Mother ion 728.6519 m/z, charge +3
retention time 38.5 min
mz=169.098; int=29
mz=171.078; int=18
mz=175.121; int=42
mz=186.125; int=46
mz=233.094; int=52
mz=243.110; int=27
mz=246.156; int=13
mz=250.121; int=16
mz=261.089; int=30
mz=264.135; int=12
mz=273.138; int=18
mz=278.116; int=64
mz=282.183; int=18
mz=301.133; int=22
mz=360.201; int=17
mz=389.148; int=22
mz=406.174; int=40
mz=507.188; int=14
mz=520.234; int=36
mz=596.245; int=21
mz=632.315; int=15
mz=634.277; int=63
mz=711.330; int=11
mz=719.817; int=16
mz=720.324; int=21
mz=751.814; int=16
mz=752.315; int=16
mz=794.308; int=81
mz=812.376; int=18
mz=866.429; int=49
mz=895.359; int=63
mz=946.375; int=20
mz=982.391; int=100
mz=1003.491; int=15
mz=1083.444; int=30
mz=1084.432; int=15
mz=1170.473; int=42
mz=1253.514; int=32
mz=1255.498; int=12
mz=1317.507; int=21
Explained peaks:
y1+ 175.12
y2+ 246.16
y3+ 360.20
y4+ 520.23
y5+ 634.28
y6+ 794.31
y7+ 895.36
y8+ 982.39
y9+ 1083.44
y10+ 1170.47
y11+ 1317.51
y12++ 751.81
b2+ 278.12
b3+ 406.17
y11-CH4SO+ 1253.51
y12-CH4SO++ 719.82
b2-NH3+ 261.09
b3-NH3+ 389.15
a2+ 250.12
int. NQ 243.11
y12-CH4SO++ 13C 720.32
y12++ 13C 752.32
What it could be:
#1 YNQYLK(+57.02)M(+15.99)STSTC(+57.02)NC(+57.02)NAR	strong
Modifications: carbamidomethylation on K6, oxidation on M7, carbamidomethylation on C12 and carbamidomethylation on C14 | Calculated mass: 2182.9194 Da | Mass error: +6.6 ppm | Intensity explained: 66% | Bonds covered: 14 of 16 | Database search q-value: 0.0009 | Order not fixed by the main ion series: Y1-N2, Y4-L5

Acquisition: Sample: Bombyx mori. Recorded for this sample: material: whole animal; time: egg, freshly laid (white); stage: egg. Proteins were proteolysed with trypsin. Fragmentation was carried out by HCD, with Orbitrap Exploris 480 as the instrument.